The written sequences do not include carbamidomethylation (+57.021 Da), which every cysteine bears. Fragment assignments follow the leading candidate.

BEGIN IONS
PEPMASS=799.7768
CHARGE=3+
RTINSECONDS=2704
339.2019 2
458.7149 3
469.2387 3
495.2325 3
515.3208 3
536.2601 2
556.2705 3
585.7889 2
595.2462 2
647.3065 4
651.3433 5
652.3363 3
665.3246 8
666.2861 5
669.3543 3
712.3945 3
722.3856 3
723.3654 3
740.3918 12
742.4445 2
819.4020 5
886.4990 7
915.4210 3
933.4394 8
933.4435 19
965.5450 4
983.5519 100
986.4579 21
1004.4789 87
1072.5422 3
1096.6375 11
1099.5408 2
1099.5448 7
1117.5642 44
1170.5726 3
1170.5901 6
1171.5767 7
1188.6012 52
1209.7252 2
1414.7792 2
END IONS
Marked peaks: 515.3208 [y5], 742.4445 [y7], 886.4990 [y9], 983.5519 [y10], 1096.6375 [y11], 1209.7252 [y12], 339.2019 [b3], 665.3246 [b6], 819.4020 [b8], 933.4435 [b9], 1004.4789 [b10], 1117.5642 [b11], 1188.6012 [b12], 1414.7792 [b14], 965.5450 [y10-H2O], 1099.5448 [b11-H2O], 1170.5901 [b12-H2O], 1171.5767 [b12-NH3], 469.2387 [internal PGSNL], 556.2705 [internal PGSNLS], 595.2462 [internal PNDPGN]
Rank 1: QPIPNDPGNALALLPGSNLSLAPK
Assignment confidence: near certain
PTMs: none | Intensity explained: 80% | Backbone bonds with an ion: 12 of 23 | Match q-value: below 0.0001 | Measured neutral mass: 2396.309 Da | Order not shown by the fragments: Q1-I3, P4-D6, P7-G8, G16-S17, N18-L19, S20-K24

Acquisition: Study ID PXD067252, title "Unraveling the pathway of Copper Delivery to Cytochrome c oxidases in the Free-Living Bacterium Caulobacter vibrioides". This one is from Caulobacter vibrioides NA1000. Recorded for this sample: strain: NA1000; material: whole cells. The sample was digested using trypsin. Acquired on timsTOF Pro.